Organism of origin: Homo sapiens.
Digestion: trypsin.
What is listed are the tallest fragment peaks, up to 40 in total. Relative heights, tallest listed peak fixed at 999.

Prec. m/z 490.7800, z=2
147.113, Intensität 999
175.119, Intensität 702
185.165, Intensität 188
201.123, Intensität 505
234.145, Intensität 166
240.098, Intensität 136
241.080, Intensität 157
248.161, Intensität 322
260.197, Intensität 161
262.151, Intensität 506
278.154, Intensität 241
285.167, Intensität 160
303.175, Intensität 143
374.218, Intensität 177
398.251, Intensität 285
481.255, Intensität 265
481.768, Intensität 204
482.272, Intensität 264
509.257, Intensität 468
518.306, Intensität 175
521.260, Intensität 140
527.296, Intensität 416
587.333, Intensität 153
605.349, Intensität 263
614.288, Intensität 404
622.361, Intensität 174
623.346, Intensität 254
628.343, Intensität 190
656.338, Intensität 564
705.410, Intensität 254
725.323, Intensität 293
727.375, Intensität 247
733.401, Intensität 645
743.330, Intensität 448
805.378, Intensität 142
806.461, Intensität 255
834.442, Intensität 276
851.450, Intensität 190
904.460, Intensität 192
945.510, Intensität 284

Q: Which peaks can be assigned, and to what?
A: 147.113 y(1), 248.161 y(2), 518.306 b(4), 605.349 b(5), 303.175 b(5)++, 733.401 b(6), 834.442 b(7), 587.333 b(5)-H2O, 705.410 a(6), 481.768 parent-H2O++, 482.272 parent-NH3++

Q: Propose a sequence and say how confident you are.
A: RFLTSQTK - very strong, 98%

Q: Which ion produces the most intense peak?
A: The m/z 147.113 peak is y(1), meaning the last residue (K), charge 1+.

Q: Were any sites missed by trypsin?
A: The sequence shows 1: after R1.